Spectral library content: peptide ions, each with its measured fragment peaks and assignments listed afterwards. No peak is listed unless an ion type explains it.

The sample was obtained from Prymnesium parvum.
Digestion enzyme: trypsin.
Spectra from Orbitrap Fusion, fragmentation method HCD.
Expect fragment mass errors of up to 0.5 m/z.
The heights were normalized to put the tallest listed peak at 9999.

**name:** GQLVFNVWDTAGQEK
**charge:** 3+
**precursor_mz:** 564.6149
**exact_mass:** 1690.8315
mz 147.16; int 1411; id y1
mz 158.05; int 951; id a2
mz 159.07; int 9999; id W immonium
mz 169.06; int 2293; id b2-17
mz 186.17; int 7880; id b2
mz 258.13; int 1492; id y2-18
mz 276.20; int 797; id y2
mz 299.11; int 3235; id b3
mz 375.16; int 726; id y7^2
mz 387.25; int 877; id y3-17
mz 398.33; int 1064; id b4
mz 404.22; int 989; id y3
mz 461.38; int 1997; id y4
mz 532.27; int 2639; id y5
mz 633.27; int 2715; id y6
mz 642.36; int 856; id b6-17
mz 730.39; int 757; id y7-18
mz 731.32; int 784; id y7-17
mz 748.30; int 5292; id y7
mz 749.24; int 1006; id y7+i
mz 758.48; int 2219; id b7
mz 934.46; int 2756; id y8
mz 1033.44; int 854; id y9
Certainty: 0.99